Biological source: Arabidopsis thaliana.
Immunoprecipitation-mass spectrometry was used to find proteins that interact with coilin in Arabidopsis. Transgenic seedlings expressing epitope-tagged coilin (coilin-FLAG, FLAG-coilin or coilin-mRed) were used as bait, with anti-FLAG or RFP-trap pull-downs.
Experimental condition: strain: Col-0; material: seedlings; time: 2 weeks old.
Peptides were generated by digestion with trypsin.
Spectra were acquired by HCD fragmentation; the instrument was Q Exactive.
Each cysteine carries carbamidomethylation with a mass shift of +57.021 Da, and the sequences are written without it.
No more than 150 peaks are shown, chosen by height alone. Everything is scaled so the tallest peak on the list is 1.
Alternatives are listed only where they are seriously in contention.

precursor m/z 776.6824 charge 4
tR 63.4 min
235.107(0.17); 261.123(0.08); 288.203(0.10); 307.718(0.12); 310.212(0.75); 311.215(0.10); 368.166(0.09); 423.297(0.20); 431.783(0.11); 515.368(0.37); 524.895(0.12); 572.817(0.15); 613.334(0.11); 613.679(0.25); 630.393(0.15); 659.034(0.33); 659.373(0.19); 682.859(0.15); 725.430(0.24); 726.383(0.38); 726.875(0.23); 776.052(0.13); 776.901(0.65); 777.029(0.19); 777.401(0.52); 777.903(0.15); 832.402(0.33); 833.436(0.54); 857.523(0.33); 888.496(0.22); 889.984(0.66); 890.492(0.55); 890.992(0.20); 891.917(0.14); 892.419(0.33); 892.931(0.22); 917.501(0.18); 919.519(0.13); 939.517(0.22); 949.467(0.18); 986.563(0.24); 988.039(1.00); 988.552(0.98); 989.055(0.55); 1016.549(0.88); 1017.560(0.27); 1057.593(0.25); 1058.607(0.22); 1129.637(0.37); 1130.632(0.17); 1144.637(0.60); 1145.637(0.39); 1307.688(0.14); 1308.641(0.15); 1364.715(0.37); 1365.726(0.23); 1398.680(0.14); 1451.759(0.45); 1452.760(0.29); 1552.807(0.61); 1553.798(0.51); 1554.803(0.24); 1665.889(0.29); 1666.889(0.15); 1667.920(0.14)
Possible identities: {"VKAAVNAAYAGIPVIITSGYSAENIDKVLR": "almost certain"}
Formula: C140H231N37O42
Calculated monoisotopic mass: 3102.7077 Da
Precursor mass error: -2.3 ppm
Matched intensity: 72%
Bond coverage: 18 of 29
Order not fixed by the main ion series: V1-A8, A10-G11, N24-I25, K27-V28, L29-R30
Matched peaks: y18++ (988.039), a11 (988.552), b11 (1016.549), int(IPV) (310.212), y16++ (889.984), y14 (1552.807), y10 (1144.637), y16++ isotope (890.492), y15++ (833.436), y14 isotope (1553.798), y13 (1451.759), y10 isotope (1145.637), y13++ (726.383), b12 (1129.637), y4 (515.368), y12 (1364.715), y7 (857.523), y18+++ (659.034), y15 (1665.889), y13 isotope (1452.760), b11 isotope (1017.560), y9 (1057.593), b8 (725.430), y8 (986.563), y14 2nd isotope (1554.803), y12 isotope (1365.726), b9 (888.496), y17++ (939.517), int(IPVI) (423.297), y16++ 2nd isotope (890.992), y18+++ isotope (659.373), b12 isotope (1130.632), int(AY) (235.107), y10++ (572.817), y15 isotope (1666.889), y5 (630.393), y12++ (682.859), y11 (1307.688), y2 (288.203), int(IPV) isotope (311.215)